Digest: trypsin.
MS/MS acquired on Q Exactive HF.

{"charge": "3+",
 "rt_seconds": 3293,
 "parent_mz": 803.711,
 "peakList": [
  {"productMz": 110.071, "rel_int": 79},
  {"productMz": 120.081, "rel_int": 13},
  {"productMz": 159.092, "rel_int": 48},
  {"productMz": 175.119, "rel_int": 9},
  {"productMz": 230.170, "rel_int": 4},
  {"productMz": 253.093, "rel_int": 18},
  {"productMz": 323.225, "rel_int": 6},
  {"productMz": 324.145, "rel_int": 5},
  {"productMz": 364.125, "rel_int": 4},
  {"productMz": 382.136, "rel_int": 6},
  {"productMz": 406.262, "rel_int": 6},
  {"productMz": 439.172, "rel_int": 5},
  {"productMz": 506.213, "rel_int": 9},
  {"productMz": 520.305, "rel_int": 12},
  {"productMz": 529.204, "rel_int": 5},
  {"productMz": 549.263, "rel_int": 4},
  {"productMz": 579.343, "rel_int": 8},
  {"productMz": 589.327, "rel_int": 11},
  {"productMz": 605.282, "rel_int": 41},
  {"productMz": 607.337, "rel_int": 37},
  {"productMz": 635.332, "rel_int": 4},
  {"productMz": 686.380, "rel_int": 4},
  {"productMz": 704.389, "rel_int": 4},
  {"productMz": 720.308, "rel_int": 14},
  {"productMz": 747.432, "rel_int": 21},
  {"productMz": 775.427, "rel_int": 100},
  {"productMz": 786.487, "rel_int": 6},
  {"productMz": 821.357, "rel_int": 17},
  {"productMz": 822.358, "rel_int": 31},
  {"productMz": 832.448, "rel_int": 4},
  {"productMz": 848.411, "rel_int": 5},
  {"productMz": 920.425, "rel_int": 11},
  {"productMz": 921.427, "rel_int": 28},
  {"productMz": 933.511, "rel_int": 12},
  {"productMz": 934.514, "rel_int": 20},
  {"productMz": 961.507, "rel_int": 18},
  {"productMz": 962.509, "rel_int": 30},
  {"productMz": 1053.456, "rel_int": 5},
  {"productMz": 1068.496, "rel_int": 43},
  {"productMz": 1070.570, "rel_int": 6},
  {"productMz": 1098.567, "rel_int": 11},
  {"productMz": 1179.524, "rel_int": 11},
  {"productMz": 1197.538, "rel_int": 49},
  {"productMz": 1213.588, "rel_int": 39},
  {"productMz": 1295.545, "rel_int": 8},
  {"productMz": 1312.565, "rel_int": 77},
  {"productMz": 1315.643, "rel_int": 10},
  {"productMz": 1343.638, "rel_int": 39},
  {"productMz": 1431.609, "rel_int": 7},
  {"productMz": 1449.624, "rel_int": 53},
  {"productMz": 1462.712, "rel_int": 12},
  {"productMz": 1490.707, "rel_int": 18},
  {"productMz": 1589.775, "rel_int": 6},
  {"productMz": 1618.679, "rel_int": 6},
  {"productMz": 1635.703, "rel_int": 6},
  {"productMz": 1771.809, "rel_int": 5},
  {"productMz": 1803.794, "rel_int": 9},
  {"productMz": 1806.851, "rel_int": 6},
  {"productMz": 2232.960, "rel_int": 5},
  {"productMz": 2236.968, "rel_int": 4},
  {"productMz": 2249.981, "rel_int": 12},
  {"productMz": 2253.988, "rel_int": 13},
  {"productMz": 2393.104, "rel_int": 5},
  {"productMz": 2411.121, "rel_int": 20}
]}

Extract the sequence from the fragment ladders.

For the precursor at m/z 803.711 in charge state 3+, the neutral mass is 2408.111 Da.

Start at 19.018 (water plus a proton) and follow the y series from the C-terminus:
y1 175.119: +156.101 = R
y(n) 506.213: +331.094 = residues left unassigned
y(n) 605.282: +99.069 = V
y(n) 720.308: +115.026 = D
y(n) 821.357: +101.049 = T
y(n) 920.425: +99.068 = V
Remaining mass between the last y ion and MH+: 1488.69 = residues left unassigned

b ladder from the N-terminus, baseline proton = 1.007:
b1 406.262: +405.255 = T with the terminal +304.21
b2 520.305: +114.043 = N
b3 607.337: +87.032 = S
b4 704.389: +97.052 = P
b5 775.427: +71.038 = A
b6 961.507: +186.080 = W
b7 1098.567: +137.060 = H
b8 1213.588: +115.021 = D

b 1213.588 plus y 920.425 differs from the neutral mass plus two protons by 276.11 = possibly E + F

Putting the steps together: [+304.2071]-TNSPAWHD<gap 276.11>VTDV<gap 331.094>R. This is not a full sequence.

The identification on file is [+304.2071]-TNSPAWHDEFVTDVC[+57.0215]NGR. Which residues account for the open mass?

276.11 = EF (calculated 276.111)
331.094 = C[+57.0215]NG (calculated 331.095)
Total: 2408.114 Da calculated, 2408.111 Da from the precursor.

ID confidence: 0.99
Marked peaks: 175.119 = y1; 506.213 = y4; 605.282 = y5; 720.308 = y6; 821.357 = y7; 920.425 = y8; 406.262 = b1; 520.305 = b2; 607.337 = b3; 704.389 = b4; 775.427 = b5; 961.507 = b6; 1098.567 = b7; 1213.588 = b8; 589.327 = b3-H2O; 686.380 = b4-H2O; 579.343 = a3; 747.432 = a5; 933.511 = a6; 1070.570 = a7; 253.093 = internal HD; 324.145 = internal WH; 364.125 = internal HDE-H2O; 382.136 = internal HDE; 439.172 = internal WHD; 529.204 = internal HDEF; 110.071 = imm. H; 120.081 = imm. F; 159.092 = imm. W